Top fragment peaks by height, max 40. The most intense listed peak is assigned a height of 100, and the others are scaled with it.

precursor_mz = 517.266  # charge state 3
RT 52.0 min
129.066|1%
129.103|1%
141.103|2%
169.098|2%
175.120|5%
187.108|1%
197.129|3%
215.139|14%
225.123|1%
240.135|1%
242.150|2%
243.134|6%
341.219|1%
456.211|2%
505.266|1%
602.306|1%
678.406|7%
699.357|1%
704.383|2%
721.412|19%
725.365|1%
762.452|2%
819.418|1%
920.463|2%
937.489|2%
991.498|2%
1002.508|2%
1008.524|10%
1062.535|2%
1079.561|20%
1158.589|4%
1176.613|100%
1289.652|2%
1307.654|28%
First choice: EIMPAATDNRYIR
Chance of being right: 0.99
Lower-ranked matches: n/a
PTMs: none
Backbone bonds with an ion: 7 of 12
Observed mass: 1548.776 Da
Order not fixed by the main ion series: E1-I2, T7-D8, N9-I12
Fragment annotation:
y1: 175.120
y5: 721.412
y7: 937.489
y8: 1008.524
y9: 1079.561
y10: 1176.613
y11: 1307.654
b2: 243.134
y5-NH3: 704.383
y6-NH3: 819.418
y7-NH3: 920.463
y8-NH3: 991.498
y9-NH3: 1062.535
y11-H2O: 1289.652
b2-H2O: 225.123
a2: 215.139
int PA-CO: 141.103
int PA: 169.098
int PAA: 240.135
int PAATD: 456.211

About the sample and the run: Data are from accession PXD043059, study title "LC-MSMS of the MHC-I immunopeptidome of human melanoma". In terms of species, the sample is from Homo sapiens. Recorded for this sample: extract: MHC class I immunoprecipitated peptides. Protease digestion: not performed. MS used: orbitrap.